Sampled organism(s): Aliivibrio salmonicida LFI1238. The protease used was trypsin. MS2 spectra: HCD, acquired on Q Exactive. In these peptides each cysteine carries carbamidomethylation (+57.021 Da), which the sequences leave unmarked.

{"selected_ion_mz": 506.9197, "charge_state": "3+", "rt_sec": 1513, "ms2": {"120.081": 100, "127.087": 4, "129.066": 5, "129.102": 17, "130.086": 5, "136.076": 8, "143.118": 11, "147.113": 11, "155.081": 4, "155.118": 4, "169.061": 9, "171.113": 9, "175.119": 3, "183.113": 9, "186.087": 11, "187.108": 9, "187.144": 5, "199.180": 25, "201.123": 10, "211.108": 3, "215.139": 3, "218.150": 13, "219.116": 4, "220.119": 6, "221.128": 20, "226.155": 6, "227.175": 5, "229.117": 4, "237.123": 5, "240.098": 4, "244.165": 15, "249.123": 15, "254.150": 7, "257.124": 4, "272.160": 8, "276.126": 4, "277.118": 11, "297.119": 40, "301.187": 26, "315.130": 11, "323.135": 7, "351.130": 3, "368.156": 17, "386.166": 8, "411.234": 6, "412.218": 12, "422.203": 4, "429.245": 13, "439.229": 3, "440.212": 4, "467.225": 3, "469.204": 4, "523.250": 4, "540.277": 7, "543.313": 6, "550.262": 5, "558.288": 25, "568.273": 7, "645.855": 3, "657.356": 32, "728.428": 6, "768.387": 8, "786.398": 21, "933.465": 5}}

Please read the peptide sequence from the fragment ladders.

Since the precursor at m/z 506.9197 has charge 3+, its neutral mass is 1517.737 Da.

Reading the y ions from the C-terminus, with water plus a proton (19.018) as the start:
y1 147.113: +128.095 = K
y2 244.165: +97.052 = P
y3 301.187: +57.022 = G
y4 429.245: +128.058 = Q
y5 558.288: +129.043 = E
y6 657.356: +99.068 = V
y7 786.398: +129.042 = E
y8 933.465: +147.067 = F
Remaining mass between the last y ion and MH+: 585.28 = residues not identified by this step

b series, N-terminal residue first, counted from a proton (1.007):
b(n) 315.130: +314.123 = a gap that fits Q + W (order open)
b(n) 386.166: +71.036 = A

Given the precursor mass, the b ion at 386.166 and the y ion at 933.465 break bonds that are 200.12 apart: a gap that fits L/I + S, or T + V (order open)

Result: [gap 314.123]A[gap 200.12]FEVEQGPK, incomplete where a mass is shown.

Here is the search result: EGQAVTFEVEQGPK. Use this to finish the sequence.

EGQ weighs 314.123, for the gap of 314.123.
VT weighs 200.116, for the gap of 200.12.
The peptide's calculated mass is 1517.736 Da.

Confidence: near certain, 99%
Fragment annotation: immonium F at 120.081, int GP-CO at 127.087, y1-H2O at 129.102, y1-NH3 at 130.086, int AV-CO at 143.118, y1 at 147.113, int GP at 155.081, b2-H2O at 169.061, int AV at 171.113, int VT-H2O at 183.113, int GQ at 186.087, int VT at 201.123, int EV-H2O at 211.108, int TF-CO at 221.128, y2-H2O at 226.155, int EV at 229.117, y2 at 244.165, int TF at 249.123, int AVT-H2O at 254.150, int GQA at 257.124, int AVT at 272.160, int FE at 277.118, b3-H2O at 297.119, y3 at 301.187, b3 at 315.130, b4-H2O at 368.156, b4 at 386.166, y4-H2O at 411.234, y4-NH3 at 412.218, y4 at 429.245, b5-H2O at 467.225, y5-H2O at 540.277, y5 at 558.288, b6-H2O at 568.273, y6 at 657.356, y7-H2O at 768.387, y7 at 786.398, y8 at 933.465